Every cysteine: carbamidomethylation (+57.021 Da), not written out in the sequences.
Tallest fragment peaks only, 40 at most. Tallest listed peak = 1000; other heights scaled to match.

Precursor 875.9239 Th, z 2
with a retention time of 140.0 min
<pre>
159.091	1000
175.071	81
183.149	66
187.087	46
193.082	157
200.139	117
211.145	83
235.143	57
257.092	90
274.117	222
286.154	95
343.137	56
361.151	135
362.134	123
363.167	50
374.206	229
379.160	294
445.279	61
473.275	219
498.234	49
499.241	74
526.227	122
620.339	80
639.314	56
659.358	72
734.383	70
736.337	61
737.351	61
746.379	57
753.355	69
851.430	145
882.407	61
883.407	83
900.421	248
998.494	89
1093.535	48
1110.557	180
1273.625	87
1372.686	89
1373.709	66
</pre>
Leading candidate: YSQFINFPIYVWSS
Estimated probability: 0.99
Other candidates: n/a
Formula: C87H115N17O22
Error: -4.0 ppm
Bonds covered: 9 of 13
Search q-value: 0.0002
Measured neutral mass: 1749.833 Da
Stretches of unproven order: Y1-Q3, P8-I9
What each peak is: 159.091 W immonium, 175.071 y2-H2O, 183.149 internal PI-CO, 193.082 y2, 211.145 internal PI, 274.117 internal WS, 286.154 internal VW, 361.151 b3-H2O, 362.134 b3-NH3, 363.167 internal SQF, 374.206 internal PIY, 379.160 b3, 473.275 internal PIYV, 498.234 a4, 526.227 b4, 639.314 b5, 659.358 internal PIYVW, 736.337 b6-NH3, 753.355 b6, 851.430 y7, 882.407 b7-H2O, 883.407 b7-NH3, 900.421 b7, 998.494 y8, 1093.535 b9-NH3, 1110.557 b9, 1273.625 b10, 1372.686 b11

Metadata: Derived from Cricetulus griseus. Recorded for this sample: strain: CHO-K1 (monoclonal antibody producing); material: cells; medium: SFM-II; treatment: temperature shift to 31 °C. Proteins were subjected to digestion with trypsin. The measurements used Orbitrap Eclipse as the mass spectrometer and HCD for fragmentation.